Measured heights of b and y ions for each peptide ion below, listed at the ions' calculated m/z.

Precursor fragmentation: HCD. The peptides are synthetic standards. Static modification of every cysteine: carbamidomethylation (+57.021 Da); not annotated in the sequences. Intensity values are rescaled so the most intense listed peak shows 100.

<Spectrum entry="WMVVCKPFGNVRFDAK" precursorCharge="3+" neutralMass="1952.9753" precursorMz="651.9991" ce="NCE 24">
<peak_mz>147.1128 218.1499 318.1271 575.8038 719.8666 769.4008 804.3895 818.9351 849.4577 868.9236 884.4553 904.4422 1150.6003</peak_mz>
<i>49 66 32 19 33 58 10 100 19 73 27 14 17</i>
<annotation>"y1" "y2" "b2" "y10++" "y12++" "y13++" "b6" "y14++" "y7" "b14++" "y15++" "b15++" "y10"</annotation>
</Spectrum>

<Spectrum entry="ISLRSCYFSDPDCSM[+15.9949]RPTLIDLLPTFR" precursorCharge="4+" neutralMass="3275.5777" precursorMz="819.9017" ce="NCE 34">
<peak_mz>175.1190 201.1234 260.6476 314.2074 317.1896 322.1874 359.1892 423.2350 440.7209 470.3085 520.2878 557.3406 557.7711 615.2846 633.3719 683.3483 717.3712 721.4299 746.4559 838.4636 861.4828 880.4346 918.4789 974.5670 975.9924 1024.5188 1027.5029 1082.0322 1114.5350 1125.5483 1152.0164 1229.5619 1266.0718 1322.6139</peak_mz>
<i>13 12 13 1 2 3 2 6 4 3 100 2 3 3 19 16 11 3 26 7 26 28 14 7 10 41 11 4 7 8 5 41 13 3</i>
<annotation>"y1" "b2" "y4++" "b3" "y5++" "y2" "b6++" "y3" "b7++" "b4" "y4" "b5" "b9++" "b10++" "y5" "y17+++" "b6" "y12++" "y6" "y14++" "y7" "b7" "y15++" "y8" "y16++" "y17++" "b8" "y18++" "b9" "y19++" "b19++" "b10" "b21++" "b22++"</annotation>
</Spectrum>

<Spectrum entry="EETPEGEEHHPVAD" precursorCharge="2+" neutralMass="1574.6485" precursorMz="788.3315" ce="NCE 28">
<peak_mz>259.0925 360.1401 401.2031 608.7651 659.2889 686.2942 721.8127 804.3635 990.4276 1175.4600 1216.5229</peak_mz>
<i>21 12 31 100 54 26 17 10 14 11 46</i>
<annotation>"b2" "b3" "y4" "y11++" "y12++" "b12++" "b13++" "y7" "y9" "b10" "y11"</annotation>
</Spectrum>

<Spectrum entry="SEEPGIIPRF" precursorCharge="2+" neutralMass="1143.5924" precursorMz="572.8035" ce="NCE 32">
<peak_mz>166.0863 217.0819 322.1874 346.1245 400.2449 419.2401 443.1772 464.7662 500.1987 532.3242 613.2828 645.4083 702.4297 726.3668 799.4825 928.5251</peak_mz>
<i>1 51 1 9 54 38 1 1 1 32 2 9 31 1 100 10</i>
<annotation>"y1" "b2" "y2" "b3" "y7++" "y3" "b4" "y8++" "b5" "y4" "b6" "y5" "y6" "b7" "y7" "y8"</annotation>
</Spectrum>

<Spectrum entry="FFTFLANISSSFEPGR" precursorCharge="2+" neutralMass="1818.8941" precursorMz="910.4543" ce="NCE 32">
<peak_mz>175.1190 295.1441 329.1932 396.1918 779.3682 866.4003 979.4843 1093.5272 1164.5643 1277.6484</peak_mz>
<i>21 27 100 25 37 82 24 57 62 27</i>
<annotation>"y1" "b2" "y3" "b3" "y7" "y8" "y9" "y10" "y11" "y12"</annotation>
</Spectrum>

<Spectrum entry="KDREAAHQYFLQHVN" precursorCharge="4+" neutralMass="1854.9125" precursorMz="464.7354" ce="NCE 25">
<peak_mz>133.0608 232.1292 265.1401 270.1402 305.6690 312.8264 367.1808 369.1881 379.2032 404.7067 416.2036 453.8983 460.7349 468.7359 496.5845 497.2467 524.7642 538.2708 542.2708 550.2676 575.2936 576.6132 610.3307 623.8018 671.3471 680.3439 744.3731 757.3992 808.4060 812.9026 920.4625</peak_mz>
<i>24 9 1 4 2 14 13 11 7 38 7 2 100 41 4 14 2 2 30 24 5 7 24 17 1 11 26 18 2 2 5</i>
<annotation>"y1" "y2" "b4++" "b7+++" "y5++" "b8+++" "b9+++" "y3" "y6++" "b7++" "b10+++" "b11+++" "y7++" "b8++" "b12+++" "y4" "y8++" "y13+++" "b13+++" "b9++" "b14+++" "y14+++" "y5" "b10++" "b6" "b11++" "b12++" "y6" "b7" "b13++" "y7"</annotation>
</Spectrum>

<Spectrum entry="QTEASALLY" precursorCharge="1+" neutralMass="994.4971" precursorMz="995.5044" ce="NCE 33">
<peak_mz>182.0812 230.1135 295.1652 359.1561 430.1932 517.2253 588.2624 701.3464 814.4305</peak_mz>
<i>3 100 23 89 65 40 92 60 16</i>
<annotation>"y1" "b2" "y2" "b3" "b4" "b5" "b6" "b7" "b8"</annotation>
</Spectrum>

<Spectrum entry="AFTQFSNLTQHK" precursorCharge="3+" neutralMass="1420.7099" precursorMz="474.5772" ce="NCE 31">
<peak_mz>147.1128 219.1128 257.1426 284.1717 313.6847 320.1605 370.7061 412.2303 414.2221 448.2191 487.7563 513.2780 551.7856 595.2875 602.3094 626.3621 675.8437 682.3195 740.4050 796.3624 827.4370 974.5054 1102.5640</peak_mz>
<i>20 51 5 57 7 7 7 18 14 2 41 95 12 3 41 33 5 2 29 1 67 100 3</i>
<annotation>"y1" "b2" "y4++" "y2" "y5++" "b3" "y6++" "y3" "y7++" "b4" "y8++" "y4" "y9++" "b5" "y10++" "y5" "y11++" "b6" "y6" "b7" "y7" "y8" "y9"</annotation>
</Spectrum>

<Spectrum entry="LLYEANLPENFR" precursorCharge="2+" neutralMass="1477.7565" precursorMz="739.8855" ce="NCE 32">
<peak_mz>175.1190 227.1754 322.1874 388.2085 390.2387 436.2303 519.2813 565.2729 590.3184 626.8015 662.3256 704.3614 775.4097 817.4454 889.4526 960.4897 1089.5323 1252.5957 1365.6797</peak_mz>
<i>5 33 4 1 6 8 3 3 2 1 100 3 19 2 32 40 25 25 2</i>
<annotation>"y1" "b2" "y2" "y6++" "b3" "y3" "b4" "y4" "b5" "y10++" "y5" "b6" "y6" "b7" "y7" "y8" "y9" "y10" "y11"</annotation>
</Spectrum>